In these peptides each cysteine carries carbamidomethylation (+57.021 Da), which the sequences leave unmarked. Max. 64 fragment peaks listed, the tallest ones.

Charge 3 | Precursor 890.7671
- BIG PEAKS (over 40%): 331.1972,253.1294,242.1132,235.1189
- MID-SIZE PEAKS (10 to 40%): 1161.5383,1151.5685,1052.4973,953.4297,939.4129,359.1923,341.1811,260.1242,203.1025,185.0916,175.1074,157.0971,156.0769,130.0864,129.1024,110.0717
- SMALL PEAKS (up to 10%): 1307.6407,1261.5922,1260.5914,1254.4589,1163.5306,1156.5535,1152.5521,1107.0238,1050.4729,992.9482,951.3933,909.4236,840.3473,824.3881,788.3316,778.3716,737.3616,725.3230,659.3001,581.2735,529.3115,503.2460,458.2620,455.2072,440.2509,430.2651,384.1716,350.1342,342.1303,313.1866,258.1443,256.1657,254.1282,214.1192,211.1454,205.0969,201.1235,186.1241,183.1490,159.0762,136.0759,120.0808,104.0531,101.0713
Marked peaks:
253.1294: y2+
235.1189: y2-H2O+
242.1132: b3-H2O+
331.1972: a4+
156.0769: y1+
260.1242: b3+
359.1923: b4+
1161.5383: y10+
203.1025: b2+
110.0717: Imm-H
175.1074: a2+
129.1024: internal-GV-CO
185.0916: b2-H2O+
157.0971: internal-GV
341.1811: b4-H2O+
440.2509: b5-H2O+
1156.5535: y22++
458.2620: b5+
258.1443: internal-TGV
1107.0238: y21++
256.1657: internal-GVV
120.0808: Imm-F
384.1716: y3+
183.1490: internal-PI-CO
659.3001: y6+
211.1454: internal-PI
1050.4729: y20++
455.2072: y4+
430.2651: a5+
951.3933: y8+
159.0762: internal-TG
581.2735: y10++
201.1235: internal-VT
503.2460: internal-PIYE
136.0759: Imm-Y
788.3316: y7+
205.0969: internal-GF
1261.5922: y11+ iso1
350.1342: internal-YEG
1260.5914: y11+
104.0531: Imm-M
Interpretation: TTGVVLDSGDGVTHAVPIYEGFAMPH (prob. 99%)
Chemical formula: C119H180N30O38S; Calculated monoisotopic mass: 2669.2796 Da; Error: -0.0 ppm; Bond coverage: 14 of 25

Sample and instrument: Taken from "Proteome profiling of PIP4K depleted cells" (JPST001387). Material from Homo sapiens was analysed. Recorded for this sample: strain: U2OS; material: cells. The peptides come from proteins digested with trypsin. Data acquired on Q Exactive.